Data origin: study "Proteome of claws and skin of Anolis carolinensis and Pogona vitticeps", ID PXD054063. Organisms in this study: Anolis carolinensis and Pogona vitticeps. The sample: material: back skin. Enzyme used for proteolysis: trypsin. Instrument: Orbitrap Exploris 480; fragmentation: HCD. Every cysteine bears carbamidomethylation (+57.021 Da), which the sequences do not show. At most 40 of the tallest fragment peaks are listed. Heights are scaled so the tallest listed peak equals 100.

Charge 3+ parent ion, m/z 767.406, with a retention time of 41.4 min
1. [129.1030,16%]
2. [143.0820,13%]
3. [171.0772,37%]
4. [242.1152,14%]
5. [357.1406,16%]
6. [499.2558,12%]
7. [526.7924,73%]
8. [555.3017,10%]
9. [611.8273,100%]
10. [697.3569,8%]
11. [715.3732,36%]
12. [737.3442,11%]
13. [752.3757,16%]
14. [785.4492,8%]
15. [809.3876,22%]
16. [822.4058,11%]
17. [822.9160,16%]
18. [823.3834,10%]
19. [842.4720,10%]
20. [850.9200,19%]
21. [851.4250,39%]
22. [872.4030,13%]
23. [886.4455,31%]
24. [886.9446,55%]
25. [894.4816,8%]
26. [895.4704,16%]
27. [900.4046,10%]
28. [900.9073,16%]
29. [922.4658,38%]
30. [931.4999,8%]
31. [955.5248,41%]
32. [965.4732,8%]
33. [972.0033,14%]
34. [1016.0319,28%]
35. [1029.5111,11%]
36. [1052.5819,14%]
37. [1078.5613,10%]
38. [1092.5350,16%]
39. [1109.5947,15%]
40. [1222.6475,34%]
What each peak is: {"611.83": "y13++", "526.79": "y11++", "955.52": "y10", "171.08": "int(GP(ox))", "715.37": "y23+++", "1222.65": "y13", "1016.03": "y22++", "129.10": "a2", "1109.59": "y12", "242.12": "int(GPS)", "1052.58": "y11", "143.08": "int(GP(ox)-CO)", "1078.56": "b12", "842.47": "y9", "555.30": "y12++", "785.45": "y8", "965.47": "b11"}
Plausible peptides: {"VGP(ox)P(ox)GPSGNIGLP(ox)GPP(ox)GPVGKEGAK": 0.35, "other": 0.65}
Neutral mass: 2299.196 Da